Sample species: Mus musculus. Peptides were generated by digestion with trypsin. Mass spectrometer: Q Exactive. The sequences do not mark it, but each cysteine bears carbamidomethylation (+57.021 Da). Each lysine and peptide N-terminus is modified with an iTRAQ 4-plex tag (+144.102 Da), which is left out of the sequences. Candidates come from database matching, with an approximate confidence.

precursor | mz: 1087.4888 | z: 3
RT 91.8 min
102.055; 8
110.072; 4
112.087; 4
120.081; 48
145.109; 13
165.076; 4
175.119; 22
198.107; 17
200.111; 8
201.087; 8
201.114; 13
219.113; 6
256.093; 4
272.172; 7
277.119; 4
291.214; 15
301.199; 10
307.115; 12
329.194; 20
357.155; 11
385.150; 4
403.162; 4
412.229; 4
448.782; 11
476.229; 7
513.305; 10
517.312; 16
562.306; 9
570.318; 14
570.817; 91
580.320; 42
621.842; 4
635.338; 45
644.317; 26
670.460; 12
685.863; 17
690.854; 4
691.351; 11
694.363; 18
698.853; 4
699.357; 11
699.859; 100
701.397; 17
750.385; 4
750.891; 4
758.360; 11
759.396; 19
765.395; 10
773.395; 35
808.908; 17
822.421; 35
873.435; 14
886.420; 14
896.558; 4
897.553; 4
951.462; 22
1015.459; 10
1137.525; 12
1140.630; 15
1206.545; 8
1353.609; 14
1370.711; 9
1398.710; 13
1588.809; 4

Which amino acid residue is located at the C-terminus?
Arginine, written R.

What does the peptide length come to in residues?
The peptide is 26 residues long.

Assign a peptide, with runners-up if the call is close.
{"RPKPEEDEEFAEFS(ph)GEEGANPAM(ox)GPR": 0.99}

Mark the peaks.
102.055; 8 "immonium E"
110.072; 4 "?"
112.087; 4 "immonium R-NH3"
120.081; 48 "immonium F"
145.109; 13 "cleaved tag"
165.076; 4 "?"
175.119; 22 "y1"
198.107; 17 "?"
200.111; 8 "?"
201.087; 8 "int. AE"
201.114; 13 "?"
219.113; 6 "int. FA"
256.093; 4 "?"
272.172; 7 "y2"
277.119; 4 "int. EF"
291.214; 15 "?"
301.199; 10 "?"
307.115; 12 "?"
329.194; 20 "y3"
357.155; 11 "?"
385.150; 4 "?"
403.162; 4 "?"
412.229; 4 "y4-CH4SO"
448.782; 11 "b5++"
476.229; 7 "y4"
513.305; 10 "b6++"
517.312; 16 "?"
562.306; 9 "b7-NH3++"
570.318; 14 "?"
570.817; 91 "b7++"
580.320; 42 "y6-CH4SO"
621.842; 4 "?"
635.338; 45 "b8++"
644.317; 26 "y6"
670.460; 12 "b3"
685.863; 17 "?"
690.854; 4 "b9-H2O++"
691.351; 11 "b9-NH3++"
694.363; 18 "y7-CH4SO"
698.853; 4 "?"
699.357; 11 "?"
699.859; 100 "b9++"
701.397; 17 "?"
750.385; 4 "?"
750.891; 4 "?"
758.360; 11 "y7"
759.396; 19 "?"
765.395; 10 "?"
773.395; 35 "b10++"
808.908; 17 "b11++"
822.421; 35 "y9-CH4SO"
873.435; 14 "b12++"
886.420; 14 "y9"
896.558; 4 "b5"
897.553; 4 "?"
951.462; 22 "y10-CH4SO"
1015.459; 10 "y10"
1137.525; 12 "y12-CH4SO"
1140.630; 15 "b7"
1206.545; 8 "?"
1353.609; 14 "?"
1370.711; 9 "a9"
1398.710; 13 "b9"
1588.809; 4 "?"

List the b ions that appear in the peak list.
b3, b5, b6, b7, b8, b9, b10, b11 and b12.

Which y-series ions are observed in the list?
y1, y2, y3, y4, y6, y7, y9 and y10.

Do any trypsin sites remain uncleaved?
Zero.